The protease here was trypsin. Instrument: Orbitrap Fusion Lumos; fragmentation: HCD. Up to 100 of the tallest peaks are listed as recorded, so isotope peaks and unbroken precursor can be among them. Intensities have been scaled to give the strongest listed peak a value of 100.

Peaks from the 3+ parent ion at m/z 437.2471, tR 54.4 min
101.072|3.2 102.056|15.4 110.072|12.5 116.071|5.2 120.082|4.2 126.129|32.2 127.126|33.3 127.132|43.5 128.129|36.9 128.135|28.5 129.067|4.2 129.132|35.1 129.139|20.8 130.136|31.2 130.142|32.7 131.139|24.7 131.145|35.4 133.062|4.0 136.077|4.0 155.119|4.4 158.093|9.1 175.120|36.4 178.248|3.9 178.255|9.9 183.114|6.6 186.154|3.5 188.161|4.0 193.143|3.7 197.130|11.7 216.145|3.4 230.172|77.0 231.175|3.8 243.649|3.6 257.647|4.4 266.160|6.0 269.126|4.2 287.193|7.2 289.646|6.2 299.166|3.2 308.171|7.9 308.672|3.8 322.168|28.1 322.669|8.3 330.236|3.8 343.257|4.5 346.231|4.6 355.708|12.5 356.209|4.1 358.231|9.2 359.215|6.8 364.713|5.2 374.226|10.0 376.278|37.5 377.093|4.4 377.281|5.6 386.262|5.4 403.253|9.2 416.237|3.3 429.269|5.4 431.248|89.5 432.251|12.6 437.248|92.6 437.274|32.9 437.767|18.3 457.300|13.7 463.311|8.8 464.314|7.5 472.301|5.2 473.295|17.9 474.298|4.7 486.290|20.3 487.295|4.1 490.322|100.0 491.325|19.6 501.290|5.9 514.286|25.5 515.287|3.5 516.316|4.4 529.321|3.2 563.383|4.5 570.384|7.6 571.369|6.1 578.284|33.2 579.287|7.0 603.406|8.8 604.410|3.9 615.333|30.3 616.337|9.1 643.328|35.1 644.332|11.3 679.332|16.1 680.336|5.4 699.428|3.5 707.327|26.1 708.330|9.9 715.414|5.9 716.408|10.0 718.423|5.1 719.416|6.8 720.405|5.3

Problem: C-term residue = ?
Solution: K, lysine.

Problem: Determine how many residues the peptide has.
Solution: 8 residues long.

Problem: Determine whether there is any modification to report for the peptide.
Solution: Yes. Modification list: a TMT 6/10/11-plex tag on the N-terminus, oxidation on M4 and a TMT 6/10/11-plex tag on K8.

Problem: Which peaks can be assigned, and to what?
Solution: 376.278 [y1] | 490.322 [y2] | 603.406 [y3] | 287.193 [b1] | 374.226 [b2] | 431.248 [b3] | 578.284 [b4] | 707.327 [b5] | 473.295 [y2-NH3] | 514.286 [b4-CH4SO] | 643.328 [b5-CH4SO] | 346.231 [a2] | 403.253 [a3] | 679.332 [a5] | 437.248 [p^3+] | 102.056 [E immonium] | 230.172 [whole tag] | 126.129 [tag reporter] | 127.126 [tag reporter] | 127.132 [tag reporter] | 128.129 [tag reporter] | 128.135 [tag reporter] | 129.132 [tag reporter] | 129.139 [tag reporter] | 130.136 [tag reporter] | 130.142 [tag reporter] | 131.139 [tag reporter] | 131.145 [tag reporter] | 231.175 [whole tag 13C] | 377.281 [y1 13C] | 432.251 [b3 13C] | 474.298 [y2-NH3 13C] | 491.325 [y2 13C] | 515.287 [b4-CH4SO 13C] | 579.287 [b4 13C] | 604.410 [y3 13C] | 644.332 [b5-CH4SO 13C] | 680.336 [a5 13C] | 708.330 [b5 13C]

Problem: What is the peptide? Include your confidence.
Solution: [+229.1629]-GSGM[+15.9949]EINK[+229.1629] - confident

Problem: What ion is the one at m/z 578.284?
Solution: Assignment for m/z 578.284: b4, i.e. the first 4 residues (GSGM), charge 1+.

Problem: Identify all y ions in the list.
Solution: y1, y2 and y3.